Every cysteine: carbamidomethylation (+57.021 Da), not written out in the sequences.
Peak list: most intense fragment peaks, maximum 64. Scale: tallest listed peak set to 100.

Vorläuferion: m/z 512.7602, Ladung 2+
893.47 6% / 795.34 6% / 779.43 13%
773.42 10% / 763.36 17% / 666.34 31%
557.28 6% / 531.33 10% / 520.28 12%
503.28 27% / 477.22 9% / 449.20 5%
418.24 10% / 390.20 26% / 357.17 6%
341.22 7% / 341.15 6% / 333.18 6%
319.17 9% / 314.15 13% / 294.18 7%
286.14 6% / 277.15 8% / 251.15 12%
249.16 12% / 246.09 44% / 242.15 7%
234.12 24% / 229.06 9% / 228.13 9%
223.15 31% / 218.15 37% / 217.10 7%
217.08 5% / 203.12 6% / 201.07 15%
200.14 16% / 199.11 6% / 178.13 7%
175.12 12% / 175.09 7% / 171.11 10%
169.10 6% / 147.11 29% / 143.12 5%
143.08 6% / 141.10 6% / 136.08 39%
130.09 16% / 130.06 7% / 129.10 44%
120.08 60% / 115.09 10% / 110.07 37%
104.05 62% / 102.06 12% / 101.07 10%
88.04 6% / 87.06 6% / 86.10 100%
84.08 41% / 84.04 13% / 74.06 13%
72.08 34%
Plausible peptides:
1. MNIYIGDAK (0.99)
Precursor error: -0.1 ppm
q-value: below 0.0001
Stretches of unproven order: none
Explained peaks: 84.08 immonium K-NH3; 86.10 immonium L/I; 87.06 immonium N; 88.04 immonium D; 104.05 immonium M; 129.10 y1-H2O; 130.09 y1-NH3; 136.08 immonium Y; 143.12 internal-IG-CO; 147.11 y1; 171.11 internal-IG; 200.14 y2-H2O; 218.15 y2; 228.13 internal-NI; 229.06 b2-NH3; 246.09 b2; 249.16 internal-IY-CO; 277.15 internal-IY; 286.14 internal-IGD; 333.18 y3; 357.17 internal-IGDA; 390.20 y4; 449.20 internal-YIGD; 503.28 y5; 666.34 y6; 779.43 y7; 893.47 y8

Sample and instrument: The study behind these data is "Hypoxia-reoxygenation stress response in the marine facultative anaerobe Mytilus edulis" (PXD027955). Origin (species): Mytilus edulis. Sample details: material: digestive gland mitochondria; extract: phosphoprotein enrichment; treatment: hypoxia-reoxygenation (10 min anoxia, 15 min reoxygenation). enzyme=trypsin. The measurements were made on Q Exactive.